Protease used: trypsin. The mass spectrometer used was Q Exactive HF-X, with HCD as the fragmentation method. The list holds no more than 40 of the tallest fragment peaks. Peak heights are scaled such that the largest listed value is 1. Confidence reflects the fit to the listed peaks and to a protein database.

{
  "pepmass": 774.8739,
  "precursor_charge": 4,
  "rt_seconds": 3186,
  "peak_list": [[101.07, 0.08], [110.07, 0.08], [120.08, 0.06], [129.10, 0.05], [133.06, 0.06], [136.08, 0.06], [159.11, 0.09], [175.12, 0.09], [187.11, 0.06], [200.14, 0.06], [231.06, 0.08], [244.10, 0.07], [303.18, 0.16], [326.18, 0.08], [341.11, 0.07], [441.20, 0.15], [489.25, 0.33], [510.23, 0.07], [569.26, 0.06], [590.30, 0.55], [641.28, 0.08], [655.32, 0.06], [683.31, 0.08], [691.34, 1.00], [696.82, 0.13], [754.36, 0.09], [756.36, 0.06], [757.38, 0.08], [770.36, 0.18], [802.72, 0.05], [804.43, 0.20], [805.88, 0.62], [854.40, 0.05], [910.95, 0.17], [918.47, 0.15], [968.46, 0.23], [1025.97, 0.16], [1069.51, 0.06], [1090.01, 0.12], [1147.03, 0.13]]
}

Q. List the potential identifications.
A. SVADHMLSIDADHFAPLDDQNLTTGEQR - firm

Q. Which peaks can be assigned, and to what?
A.
101.07: Q immonium
110.07: H immonium
120.08: F immonium
159.11: a2
175.12: y1
187.11: b2
231.06: internal-DD
244.10: internal-DQ
303.18: y2
326.18: internal-PLD
441.20: internal-PLDD
489.25: y4
510.23: b5
569.26: internal-PLDDQ
590.30: y5
641.28: b6
683.31: internal-PLDDQN
691.34: y6
696.82: b13(2+)
754.36: b7
770.36: b14(2+)
802.72: b22(3+)
804.43: y7
805.88: b15(2+)
854.40: b16(2+)
910.95: b17(2+)
918.47: y8
968.46: b18(2+)
1025.97: b19(2+)
1069.51: b10
1090.01: b20(2+)
1147.03: b21(2+)

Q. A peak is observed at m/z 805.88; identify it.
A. The peak at m/z 805.88 is the ion b15(2+), which here means the first 15 residues (SVADHMLSIDADHFA), charge 2+.

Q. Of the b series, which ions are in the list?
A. b2, b5, b6, b7, b10, b13, b14, b15, b16, b17, b18, b19, b20, b21 and b22.